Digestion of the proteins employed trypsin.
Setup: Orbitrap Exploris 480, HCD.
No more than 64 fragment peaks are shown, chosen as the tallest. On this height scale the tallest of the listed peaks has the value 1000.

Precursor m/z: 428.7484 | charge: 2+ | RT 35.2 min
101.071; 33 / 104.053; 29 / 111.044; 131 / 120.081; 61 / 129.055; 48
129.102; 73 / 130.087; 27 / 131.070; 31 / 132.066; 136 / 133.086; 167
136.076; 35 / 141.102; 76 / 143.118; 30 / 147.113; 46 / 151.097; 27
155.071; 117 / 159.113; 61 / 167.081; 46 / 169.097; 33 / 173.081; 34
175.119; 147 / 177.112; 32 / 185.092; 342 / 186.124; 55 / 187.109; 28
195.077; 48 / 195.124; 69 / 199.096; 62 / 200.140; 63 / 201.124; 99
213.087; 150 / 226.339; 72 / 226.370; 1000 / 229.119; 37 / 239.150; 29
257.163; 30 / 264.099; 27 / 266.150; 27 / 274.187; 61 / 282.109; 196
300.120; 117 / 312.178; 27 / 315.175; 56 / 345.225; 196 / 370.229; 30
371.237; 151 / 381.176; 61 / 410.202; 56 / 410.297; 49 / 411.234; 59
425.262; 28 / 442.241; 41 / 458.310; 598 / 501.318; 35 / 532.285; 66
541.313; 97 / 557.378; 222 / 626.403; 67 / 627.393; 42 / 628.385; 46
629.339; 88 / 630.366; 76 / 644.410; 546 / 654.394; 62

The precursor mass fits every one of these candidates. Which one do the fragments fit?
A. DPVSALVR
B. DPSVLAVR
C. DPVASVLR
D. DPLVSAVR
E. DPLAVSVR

B - DPSVLAVR.

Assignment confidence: secure
Peak assignments: 175.119: y_1; 274.187: y_2; 345.225: y_3; 458.310: y_4; 557.378: y_5; 644.410: y_6; 371.237: y_7++; 213.087: b_2; 300.120: b_3; 257.163: y_2-NH3; 626.403: y_6-H2O; 195.077: b_2-H2O; 282.109: b_3-H2O; 381.176: b_4-H2O; 185.092: a_2; 159.113: internal-SV-CO; 169.097: internal-SV-H2O; 187.109: internal-SV